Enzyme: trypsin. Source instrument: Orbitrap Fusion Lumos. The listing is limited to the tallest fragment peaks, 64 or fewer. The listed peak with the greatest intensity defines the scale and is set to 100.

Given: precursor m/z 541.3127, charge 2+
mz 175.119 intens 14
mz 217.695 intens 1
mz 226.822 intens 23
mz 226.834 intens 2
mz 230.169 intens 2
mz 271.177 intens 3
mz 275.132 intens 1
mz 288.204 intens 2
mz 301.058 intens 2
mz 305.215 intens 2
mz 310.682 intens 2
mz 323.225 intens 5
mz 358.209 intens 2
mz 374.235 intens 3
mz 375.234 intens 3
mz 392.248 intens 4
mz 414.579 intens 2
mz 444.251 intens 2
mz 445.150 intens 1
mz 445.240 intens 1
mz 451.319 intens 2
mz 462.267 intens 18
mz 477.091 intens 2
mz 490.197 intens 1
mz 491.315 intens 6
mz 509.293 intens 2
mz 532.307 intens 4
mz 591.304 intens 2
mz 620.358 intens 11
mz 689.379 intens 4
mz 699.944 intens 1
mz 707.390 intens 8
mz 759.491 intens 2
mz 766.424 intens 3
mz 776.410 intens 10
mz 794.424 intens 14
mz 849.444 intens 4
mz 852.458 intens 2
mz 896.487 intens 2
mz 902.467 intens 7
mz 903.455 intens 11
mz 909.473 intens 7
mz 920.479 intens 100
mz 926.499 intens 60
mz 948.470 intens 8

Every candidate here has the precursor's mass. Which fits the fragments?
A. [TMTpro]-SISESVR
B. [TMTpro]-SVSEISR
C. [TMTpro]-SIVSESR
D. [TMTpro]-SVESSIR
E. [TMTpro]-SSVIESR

Answer: D

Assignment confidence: high, 99%
Matched peaks: y1+ at 175.119 | y2-NH3+ at 271.177 | y2+ at 288.204 | cleaved tag at 305.215 | y3-NH3+ at 358.209 | y3+ at 375.234 | b1+ at 392.248 | y4-H2O+ at 444.251 | y4-NH3+ at 445.240 | y4+ at 462.267 | b2+ at 491.315 | p-H2O++ at 532.307 | y5+ at 591.304 | b3+ at 620.358 | b4-H2O+ at 689.379 | b4+ at 707.390 | a5+ at 766.424 | b5-H2O+ at 776.410 | b5+ at 794.424